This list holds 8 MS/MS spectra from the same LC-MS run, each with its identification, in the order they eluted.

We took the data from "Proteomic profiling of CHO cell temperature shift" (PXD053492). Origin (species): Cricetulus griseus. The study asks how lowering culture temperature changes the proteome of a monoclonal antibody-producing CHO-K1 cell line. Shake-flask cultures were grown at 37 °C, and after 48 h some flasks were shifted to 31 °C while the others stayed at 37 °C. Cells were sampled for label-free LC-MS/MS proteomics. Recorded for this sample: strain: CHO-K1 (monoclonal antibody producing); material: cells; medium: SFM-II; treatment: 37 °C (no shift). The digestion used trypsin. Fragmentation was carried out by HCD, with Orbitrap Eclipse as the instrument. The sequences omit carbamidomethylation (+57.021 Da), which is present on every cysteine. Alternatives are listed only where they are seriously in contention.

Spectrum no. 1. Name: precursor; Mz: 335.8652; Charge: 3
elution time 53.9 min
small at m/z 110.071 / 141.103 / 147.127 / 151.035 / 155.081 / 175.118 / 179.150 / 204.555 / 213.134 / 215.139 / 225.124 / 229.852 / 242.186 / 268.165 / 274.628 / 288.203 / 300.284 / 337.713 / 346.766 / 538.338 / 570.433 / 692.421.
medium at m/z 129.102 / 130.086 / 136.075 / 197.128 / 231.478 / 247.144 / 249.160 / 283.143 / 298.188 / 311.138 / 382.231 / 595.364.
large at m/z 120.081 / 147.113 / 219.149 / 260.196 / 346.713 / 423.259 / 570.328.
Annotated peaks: y1 175.118, y2 288.203, y3++ 213.134, y4 538.338, y5 595.364, y5++ 298.188, y6 692.421, y6++ 346.713, y6+++ 231.478, y7++ 382.231, b2-H2O 225.124, a2 215.139, int PGL 268.165, immonium H 110.071
Peptide: ELAPGLHLR [very strong, 99%]
Modified residues: none | Elemental formula: C45H76N14O12

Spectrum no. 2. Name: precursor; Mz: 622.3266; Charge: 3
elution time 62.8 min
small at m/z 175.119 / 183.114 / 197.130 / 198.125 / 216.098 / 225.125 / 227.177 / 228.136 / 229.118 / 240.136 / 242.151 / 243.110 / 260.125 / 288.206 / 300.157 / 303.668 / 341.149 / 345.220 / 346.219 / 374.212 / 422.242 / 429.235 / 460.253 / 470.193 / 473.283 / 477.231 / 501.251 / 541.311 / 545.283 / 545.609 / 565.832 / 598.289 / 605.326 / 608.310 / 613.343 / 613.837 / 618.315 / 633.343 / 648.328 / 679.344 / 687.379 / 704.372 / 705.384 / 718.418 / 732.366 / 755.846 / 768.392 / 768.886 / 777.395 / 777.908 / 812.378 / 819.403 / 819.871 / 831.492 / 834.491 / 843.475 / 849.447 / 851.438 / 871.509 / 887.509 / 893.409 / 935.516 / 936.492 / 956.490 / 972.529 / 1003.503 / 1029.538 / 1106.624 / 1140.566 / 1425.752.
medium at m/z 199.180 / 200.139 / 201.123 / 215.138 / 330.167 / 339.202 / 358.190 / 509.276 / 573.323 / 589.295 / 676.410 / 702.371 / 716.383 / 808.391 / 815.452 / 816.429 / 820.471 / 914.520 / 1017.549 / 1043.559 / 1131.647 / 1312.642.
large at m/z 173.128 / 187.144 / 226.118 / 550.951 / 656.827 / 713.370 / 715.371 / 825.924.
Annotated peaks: y1 175.119, y5 618.315, y6 715.371, y6++ 358.190, y7 843.475, y7++ 422.242, y8 972.529, y10++ 608.310, y11 1312.642, y11++ 656.827, y12 1425.752, y12++ 713.370, y13++ 777.395, y14++ 825.924, y14+++ 550.951, b2 215.138, y12-H2O++ 704.372, y13-H2O++ 768.392, y13-NH3++ 768.886, b2-H2O 197.130, a2 187.144, int LPQ 339.202, int PQLPNE 679.344
Peptide: TLPQLPNEEKPLENSR [very strong, 99%]
Modified residues: none | Elemental formula: C80H133N23O28
Apparently also in the isolation window: TVEVLEPEVTK [z=2] - b2 201.123, b3 330.167, b4 429.235, y5 573.323, y7 815.452, y8 914.520, y9 1043.559

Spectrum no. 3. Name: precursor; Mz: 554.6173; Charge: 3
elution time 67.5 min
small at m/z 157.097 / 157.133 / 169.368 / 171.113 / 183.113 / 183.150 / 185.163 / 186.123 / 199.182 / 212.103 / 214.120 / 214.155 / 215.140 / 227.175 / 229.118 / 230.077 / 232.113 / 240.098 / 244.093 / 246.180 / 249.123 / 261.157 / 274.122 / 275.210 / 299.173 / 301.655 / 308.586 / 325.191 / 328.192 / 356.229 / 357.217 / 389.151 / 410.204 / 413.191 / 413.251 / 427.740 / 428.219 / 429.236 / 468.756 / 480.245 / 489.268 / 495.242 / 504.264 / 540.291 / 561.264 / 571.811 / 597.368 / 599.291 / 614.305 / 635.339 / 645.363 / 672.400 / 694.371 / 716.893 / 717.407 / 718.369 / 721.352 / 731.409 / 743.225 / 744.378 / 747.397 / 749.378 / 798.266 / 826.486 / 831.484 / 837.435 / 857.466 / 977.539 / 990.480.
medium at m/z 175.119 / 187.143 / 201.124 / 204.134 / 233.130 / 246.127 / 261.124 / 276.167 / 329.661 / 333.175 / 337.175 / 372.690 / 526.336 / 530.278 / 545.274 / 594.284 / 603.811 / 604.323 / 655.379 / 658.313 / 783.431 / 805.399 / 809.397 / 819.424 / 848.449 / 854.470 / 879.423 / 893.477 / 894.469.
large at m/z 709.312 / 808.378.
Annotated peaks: y2 204.134, y3 333.175, y4 480.245, y5 594.284, y6 709.312, y7 808.378, y8 879.423, b3 356.229, b4 413.251, b5 526.336, b6 655.379, b6++ 328.192, b7 783.431, b8 854.470, b8++ 427.740, y2-H2O 186.123, y4-NH3++ 232.113, y9-H2O++ 495.242, b8-NH3 837.435, b9-NH3++ 468.756, b13-NH3++ 721.352, b14-H2O++ 749.378, int QGL 299.173
Peptide: KVQGLEQAVDNFEGK [very strong, 99%]
Modified residues: none | Elemental formula: C72H116N20O25
Apparently also in the isolation window: HLDHVAALFPGDVDR [z=3] - y1 175.119, y5 561.264, y6 658.313, b7 744.378, b8 857.466

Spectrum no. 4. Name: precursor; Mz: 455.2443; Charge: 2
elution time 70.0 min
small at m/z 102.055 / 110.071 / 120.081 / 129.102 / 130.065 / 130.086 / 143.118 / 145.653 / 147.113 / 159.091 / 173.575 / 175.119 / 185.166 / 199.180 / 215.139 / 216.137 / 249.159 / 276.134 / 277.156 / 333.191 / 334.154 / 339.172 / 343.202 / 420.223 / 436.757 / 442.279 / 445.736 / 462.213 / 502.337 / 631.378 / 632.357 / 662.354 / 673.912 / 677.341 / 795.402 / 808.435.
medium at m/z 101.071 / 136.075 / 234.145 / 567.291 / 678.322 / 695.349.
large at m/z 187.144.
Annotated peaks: y1 147.113, y2 234.145, y3 420.223, y4 567.291, y5 695.349, y6 808.435, b2 215.139, y1-H2O 129.102, y1-NH3 130.086, y2-H2O 216.137, y5-H2O 677.341, y5-NH3 678.322, y5-H2O++ 339.172, a2 187.144, int QF 276.134, int FW 334.154, int QFW 462.213, immonium Q 101.071, immonium F 120.081, immonium W 159.091
Peptide: TLQFWSK [very strong, 99%]
Modified residues: none | Elemental formula: C44H64N10O11

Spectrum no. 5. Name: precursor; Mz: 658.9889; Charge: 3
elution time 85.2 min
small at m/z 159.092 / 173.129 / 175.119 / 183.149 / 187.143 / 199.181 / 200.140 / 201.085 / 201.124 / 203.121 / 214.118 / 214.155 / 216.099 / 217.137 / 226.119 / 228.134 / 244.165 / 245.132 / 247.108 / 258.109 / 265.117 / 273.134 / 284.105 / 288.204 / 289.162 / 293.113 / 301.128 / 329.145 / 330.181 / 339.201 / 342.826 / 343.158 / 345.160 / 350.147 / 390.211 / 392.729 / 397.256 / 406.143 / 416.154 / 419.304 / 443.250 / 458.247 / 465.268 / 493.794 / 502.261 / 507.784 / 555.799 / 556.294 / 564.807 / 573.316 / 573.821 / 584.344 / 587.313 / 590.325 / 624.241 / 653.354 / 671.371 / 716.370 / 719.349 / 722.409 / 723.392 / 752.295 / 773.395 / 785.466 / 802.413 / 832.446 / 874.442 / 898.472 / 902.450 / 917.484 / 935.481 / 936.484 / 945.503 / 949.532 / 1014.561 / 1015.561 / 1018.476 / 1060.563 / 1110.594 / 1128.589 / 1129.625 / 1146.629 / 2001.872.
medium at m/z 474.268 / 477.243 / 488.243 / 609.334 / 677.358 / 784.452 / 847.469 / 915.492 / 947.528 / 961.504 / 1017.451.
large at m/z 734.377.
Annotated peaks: y3 397.256, y5 609.334, y8 947.528, y8++ 474.268, y9 1110.594, y9++ 555.799, b2 293.113, b5 624.241, b6 752.295, y8-H2O++ 465.268, b3-H2O 406.143, a2 265.117
Peptide: EYMAEQIYPQIPDHLK [very strong, 99%]
Modified residues: none | Elemental formula: C90H135N21O27S
Apparently also in the isolation window: LSKNEVLMVNIGSLSTGGR [z=3] - y1 175.119, b2 201.124, y3 289.162, y4 390.211, y5 477.243, y6 590.325, b6 671.371, y7 677.358, y8 734.377, b7 784.452, y9 847.469, b8 915.492, y10 961.504, b9 1014.561

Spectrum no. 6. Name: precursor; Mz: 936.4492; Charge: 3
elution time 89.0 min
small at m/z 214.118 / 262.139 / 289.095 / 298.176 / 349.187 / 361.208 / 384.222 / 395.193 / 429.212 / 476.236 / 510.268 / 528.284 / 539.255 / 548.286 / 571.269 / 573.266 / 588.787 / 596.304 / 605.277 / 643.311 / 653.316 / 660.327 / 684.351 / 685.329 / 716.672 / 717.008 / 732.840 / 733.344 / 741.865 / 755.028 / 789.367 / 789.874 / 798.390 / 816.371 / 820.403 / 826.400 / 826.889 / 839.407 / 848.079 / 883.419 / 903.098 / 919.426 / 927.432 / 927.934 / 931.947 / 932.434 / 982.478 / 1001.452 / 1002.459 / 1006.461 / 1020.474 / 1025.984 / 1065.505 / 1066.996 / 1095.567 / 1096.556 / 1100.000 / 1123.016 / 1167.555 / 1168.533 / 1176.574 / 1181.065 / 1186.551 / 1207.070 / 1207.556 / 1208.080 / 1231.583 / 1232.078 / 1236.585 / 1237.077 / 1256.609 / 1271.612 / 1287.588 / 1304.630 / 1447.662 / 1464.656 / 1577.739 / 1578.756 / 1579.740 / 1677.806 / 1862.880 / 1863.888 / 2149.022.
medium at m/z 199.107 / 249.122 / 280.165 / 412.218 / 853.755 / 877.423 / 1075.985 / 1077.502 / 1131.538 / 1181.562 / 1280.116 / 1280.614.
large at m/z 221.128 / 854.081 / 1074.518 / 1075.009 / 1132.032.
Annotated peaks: y2 262.139, y3 361.208, y4 476.236, y5 605.277, y7 820.403, y8 877.423, y9 1006.461, y10 1077.502, y10++ 539.255, y11 1176.574, y11++ 588.787, y12 1304.630, y13 1464.656, y13++ 732.840, y14 1577.739, y14++ 789.367, y17 1862.880, y17++ 931.947, y18++ 982.478, y19++ 1025.984, y20++ 1074.518, y22++ 1181.065, y23++ 1231.583, y24++ 1280.116, b2 249.122, b6 660.327, b11 1131.538, y12-NH3 1287.588, y20-H2O++ 1065.505, y21-NH3++ 1123.016, y24-NH3++ 1271.612, b4-H2O 429.212, b5-H2O 528.284, b6-NH3 643.311, b8-H2O 826.400, a2 221.128, int PTV-H2O 280.165, int PTV 298.176, int PTVN 412.218, int PSTGEV 571.269, int PTVNPS 596.304, y13++ isotope 733.344, y14++ isotope 789.874, y22++ isotope 1181.562, y23++ isotope 1232.078, y17 isotope 1863.888
Peptide: TFPTVNPSTGEVICQVAEGSKEDVDK [very strong, 99%]
Modified residues: only the fixed ones | Elemental formula: C119H191N31O45S

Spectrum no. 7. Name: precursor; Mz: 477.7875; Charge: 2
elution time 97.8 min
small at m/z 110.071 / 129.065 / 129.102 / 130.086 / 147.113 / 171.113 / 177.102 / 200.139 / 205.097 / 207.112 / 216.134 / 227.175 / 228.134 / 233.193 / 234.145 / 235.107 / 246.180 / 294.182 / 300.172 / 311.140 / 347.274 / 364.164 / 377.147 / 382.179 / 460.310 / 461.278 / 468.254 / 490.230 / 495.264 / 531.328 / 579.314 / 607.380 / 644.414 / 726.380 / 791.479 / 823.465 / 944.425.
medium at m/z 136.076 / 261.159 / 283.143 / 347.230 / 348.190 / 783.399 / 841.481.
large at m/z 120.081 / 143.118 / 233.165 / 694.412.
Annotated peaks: y1 147.113, y2 234.145, y3 347.230, y4 460.310, y5 607.380, y6 694.412, y7 841.481, b2 261.159, b3 348.190, b4 495.264, y1-H2O 129.102, y1-NH3 130.086, y2-H2O 216.134, y7-H2O 823.465, a2 233.165, int FS-CO 207.112, int LL 227.175, int FS 235.107, int FSF-H2O 364.164, int FSF 382.179, int SFLL 461.278, immonium F 120.081
Peptide: IFSFLLSK [very strong, 99%]
Modified residues: none | Elemental formula: C48H75N9O11
Apparently also in the isolation window: GIGFGDIFK [z=2] - b2 171.113, b3 228.134, y2 294.182, y5 579.314, y6 726.380, y7 783.399

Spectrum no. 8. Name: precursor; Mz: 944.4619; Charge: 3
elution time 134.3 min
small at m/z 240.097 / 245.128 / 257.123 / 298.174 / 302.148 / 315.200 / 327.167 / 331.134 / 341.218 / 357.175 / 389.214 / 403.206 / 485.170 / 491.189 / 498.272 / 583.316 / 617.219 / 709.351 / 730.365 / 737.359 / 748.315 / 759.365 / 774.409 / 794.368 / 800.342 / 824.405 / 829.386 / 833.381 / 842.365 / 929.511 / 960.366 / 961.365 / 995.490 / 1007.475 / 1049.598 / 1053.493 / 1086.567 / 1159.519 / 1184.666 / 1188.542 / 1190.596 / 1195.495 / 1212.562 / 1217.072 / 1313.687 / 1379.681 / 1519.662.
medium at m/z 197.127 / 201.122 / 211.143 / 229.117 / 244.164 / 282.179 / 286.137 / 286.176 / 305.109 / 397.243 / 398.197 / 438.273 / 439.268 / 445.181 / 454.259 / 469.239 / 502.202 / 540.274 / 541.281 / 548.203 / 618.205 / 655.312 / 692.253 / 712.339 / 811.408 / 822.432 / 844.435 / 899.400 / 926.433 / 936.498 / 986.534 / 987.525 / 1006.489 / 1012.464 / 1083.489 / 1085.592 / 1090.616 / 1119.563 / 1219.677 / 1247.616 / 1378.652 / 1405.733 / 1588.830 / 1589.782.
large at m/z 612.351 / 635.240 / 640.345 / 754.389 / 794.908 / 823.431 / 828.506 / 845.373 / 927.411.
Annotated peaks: y2 244.164, y3 315.200, y8 929.511, y9 986.534, y10 1085.592, y11 1184.666, y12 1313.687, b8 899.400, b9 1012.464, b10 1083.489, y3-NH3 298.174, y4-NH3 397.243, y13-NH3++ 730.365
Peptide: DGHFALEELAQSGYEVVGLDWTVAPK [strong, 90%]
Modified residues: none | Elemental formula: C129H191N31O41